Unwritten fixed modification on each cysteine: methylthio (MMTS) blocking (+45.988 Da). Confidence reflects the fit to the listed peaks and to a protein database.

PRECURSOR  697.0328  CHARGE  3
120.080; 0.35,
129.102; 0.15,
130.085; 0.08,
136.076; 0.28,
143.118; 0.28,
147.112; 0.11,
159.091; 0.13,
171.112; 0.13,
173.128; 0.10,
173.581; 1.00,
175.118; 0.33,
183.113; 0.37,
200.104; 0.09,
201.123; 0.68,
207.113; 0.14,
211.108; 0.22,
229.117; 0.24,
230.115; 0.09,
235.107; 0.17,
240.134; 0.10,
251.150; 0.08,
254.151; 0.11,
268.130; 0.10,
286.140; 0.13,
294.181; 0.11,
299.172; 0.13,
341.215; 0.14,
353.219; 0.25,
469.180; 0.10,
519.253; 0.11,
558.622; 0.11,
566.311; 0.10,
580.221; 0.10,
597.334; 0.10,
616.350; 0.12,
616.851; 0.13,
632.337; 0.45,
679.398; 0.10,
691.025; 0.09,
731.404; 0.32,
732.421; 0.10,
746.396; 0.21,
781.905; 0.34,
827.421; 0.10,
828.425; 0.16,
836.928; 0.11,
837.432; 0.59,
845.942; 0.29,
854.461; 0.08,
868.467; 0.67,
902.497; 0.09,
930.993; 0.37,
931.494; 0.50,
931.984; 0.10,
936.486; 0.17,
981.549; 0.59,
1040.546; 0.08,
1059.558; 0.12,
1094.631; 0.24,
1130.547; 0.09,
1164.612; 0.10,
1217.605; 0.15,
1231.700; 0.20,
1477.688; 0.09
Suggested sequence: EVGIQAMEHLIHVLQTDR 99%
Elemental formula: C90H149N27O28S
Calculated monoisotopic mass: 2088.0786 Da
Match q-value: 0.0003
From protein: General vesicular transport factor p115 (Uso1, Q9Z1Z0)
Protein positions: 56-73
Taxon: Mus musculus
Residues the ladder does not order: E1-V2, M7-E8, Q15-D17
Fragment ions: internal-GI-CO = 143.118, internal-GI = 171.112, y1 = 175.118, internal-QA = 200.104, a2 = 201.123, b2-H2O = 211.108, b2 = 229.117, internal-QT = 230.115, internal-HL = 251.150, b3-H2O = 268.130, b3 = 286.140, internal-GIQ = 299.172, y4 = 519.253, y10^2+ = 616.350, y10^2+ 13C = 616.851, y5 = 632.337, parent-H2O^3+ = 691.025, y6 = 731.404, y12^2+ = 746.396, y13^2+ = 781.905, y14-H2O^2+ = 836.928, y14-NH3^2+ = 837.432, y14^2+ = 845.942, y7 = 868.467, y16^2+ = 930.993, y16^2+ 13C = 931.494, y8 = 981.549, y9 = 1094.631, y10 = 1231.700

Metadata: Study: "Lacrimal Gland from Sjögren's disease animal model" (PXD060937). Species of origin: Mus musculus. The study compares the lacrimal gland proteome of a mouse model of Sjögren's disease and aqueous-deficient dry eye with wild-type control mice. Lacrimal glands from 38-week-old male NOD-derived NOR/LtJ mice and age- and sex-matched BALB/c controls were analysed by label-free quantitative proteomics. Recorded for this sample: material: lacrimal gland; strain: NOR/LtJ (NOD-derived); health: Sjögren's disease model (dry eye); time: 38 weeks of age; extract: urea lysate, S-Trap tryptic digest. Protein digestion was performed with trypsin. The measurements used Orbitrap Fusion ETD as the mass spectrometer and HCD for fragmentation.